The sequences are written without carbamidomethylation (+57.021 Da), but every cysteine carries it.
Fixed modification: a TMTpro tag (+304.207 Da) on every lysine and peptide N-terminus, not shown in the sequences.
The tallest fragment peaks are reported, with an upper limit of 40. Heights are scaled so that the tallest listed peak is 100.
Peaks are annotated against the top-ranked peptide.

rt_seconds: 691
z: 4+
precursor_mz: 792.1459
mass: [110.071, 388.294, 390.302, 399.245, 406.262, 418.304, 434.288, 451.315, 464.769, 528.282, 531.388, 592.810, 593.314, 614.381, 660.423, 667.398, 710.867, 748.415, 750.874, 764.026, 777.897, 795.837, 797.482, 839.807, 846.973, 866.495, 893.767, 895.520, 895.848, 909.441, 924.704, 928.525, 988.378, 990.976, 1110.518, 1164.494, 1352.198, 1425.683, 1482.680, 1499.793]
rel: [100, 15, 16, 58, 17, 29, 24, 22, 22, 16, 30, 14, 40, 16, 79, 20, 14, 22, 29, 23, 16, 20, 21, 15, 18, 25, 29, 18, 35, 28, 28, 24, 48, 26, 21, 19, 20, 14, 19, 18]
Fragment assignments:
m/z 451.315: y1
m/z 434.288: y4++
m/z 1499.793: y9
m/z 909.441: y12++
m/z 990.976: y13++
m/z 418.304: b1
m/z 531.388: b2
m/z 660.423: b3
m/z 797.482: b4
m/z 399.245: b4++
m/z 928.525: b5
m/z 464.769: b5++
m/z 593.314: b7++
m/z 1110.518: y15-H2O++
m/z 390.302: a1
m/z 110.071: Imm-H
Top hit: LIEHMQEYACSCDVEEIFRK (prob. 99%)
Modified residues: only the fixed ones
Error: -1.4 ppm
Share of listed intensity explained: 52%
Cleavages seen: 10 of 19
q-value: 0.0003
Source protein: Caspase-1 (CASP1, P29466)
Protein's organism: Homo sapiens
Measured neutral mass: 3164.554 Da
Order not shown by the fragments: Q6-E7, A9-S11, C12-E16, I17-R19

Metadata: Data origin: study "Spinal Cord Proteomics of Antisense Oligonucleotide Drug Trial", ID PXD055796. Taxonomy: Homo sapiens. Recorded for this sample: run type: fraction series; material: spinal cord tissue; extract: high-pH reversed-phase peptide fraction; fraction: 87. Digested with trypsin. Instrument = Orbitrap Astral; fragmentation = HCD.